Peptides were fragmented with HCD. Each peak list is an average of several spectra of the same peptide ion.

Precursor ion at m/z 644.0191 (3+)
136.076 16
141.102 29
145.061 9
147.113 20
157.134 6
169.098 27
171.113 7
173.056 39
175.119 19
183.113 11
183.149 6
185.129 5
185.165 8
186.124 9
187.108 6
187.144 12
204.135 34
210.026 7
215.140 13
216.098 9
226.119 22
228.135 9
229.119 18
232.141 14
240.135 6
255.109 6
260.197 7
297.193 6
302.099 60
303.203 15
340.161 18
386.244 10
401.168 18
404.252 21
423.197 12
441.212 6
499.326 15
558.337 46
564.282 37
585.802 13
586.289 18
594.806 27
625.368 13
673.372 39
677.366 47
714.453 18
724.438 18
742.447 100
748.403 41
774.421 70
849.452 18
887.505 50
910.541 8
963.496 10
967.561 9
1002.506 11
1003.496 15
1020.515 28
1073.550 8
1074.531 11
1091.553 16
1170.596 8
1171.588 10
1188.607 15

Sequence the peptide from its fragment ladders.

The precursor m/z of 644.0191 at charge 3+ translates to a neutral mass of 1929.035 Da.

y series, reading in from the C-terminus, initial value water plus a proton (19.018):
y1 147.113: +128.095 = K
y2 204.135: +57.022 = G
y3 303.203: +99.068 = V
y4 404.252: +101.049 = T
y ion 564.282: +160.030 = a gap consistent with C + G
y ion 677.366: +113.084 = L/I
y ion 748.403: +71.037 = A
y ion 849.452: +101.049 = T
y ion 963.496: +114.044 = N
y ion 1020.515: +57.019 = G
y ion 1091.553: +71.038 = A
y ion 1188.607: +97.054 = P
The last y ion falls 741.44 short of MH+, which corresponds to a stretch of undetermined residues

Reading from the N-terminal end, the b series starts at a proton (1.007):
b ion 386.244: +385.237 = a stretch of undetermined residues
b ion 499.326: +113.082 = L/I
b ion 742.447: +243.121 = a gap consistent with D + K, or R + S
b ion 910.541: +168.094 = a gap consistent with A + P
b ion 967.561: +57.020 = G

Together the steps give [385.237 Da]L[243.121 Da]PAGNTAL[160.030 Da]TVGK, with each open stretch written as its mass. L is written for L/I.

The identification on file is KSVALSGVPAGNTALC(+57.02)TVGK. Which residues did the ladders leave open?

385.237 = KSVA (calculated 385.233)
243.121 = SGV (calculated 243.122)
160.030 = C(+57.02) (calculated 160.031)
The whole peptide comes to 1929.035 Da, against 1929.035 measured.

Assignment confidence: 0.99
Matched peaks: 742.447 b8, 677.366 y6, 748.403 y7, 564.282 y5, 204.135 y2, 141.102 internal PA-28, 1020.515 y10, 594.806 y12(2+), 169.098 internal PA, 226.119 internal PAG, 404.252 y4, 147.113 y1, 714.453 a8, 586.289 y12-17(2+), 340.161 internal PAGN, 849.452 y8, 724.438 b8-18, 1091.553 y11, 1188.607 y12, 499.326 b5, 1003.496 y10-17, 303.203 y3, 585.802 y12-18(2+), 625.368 b7-18, 1074.531 y11-17, 1002.506 y10-18, 386.244 b4, 1171.588 y12-17, 963.496 y9, 145.061 internal SG, 186.124 y2-18, 216.098 internal NT, 967.561 b11, 1073.550 y11-18, 910.541 b10, 1170.596 y12-18, 171.113 internal VA, 187.108 y2-17, 157.134 internal AL-28, 441.212 internal PAGNT, 297.193 b3-18, 185.129 internal AL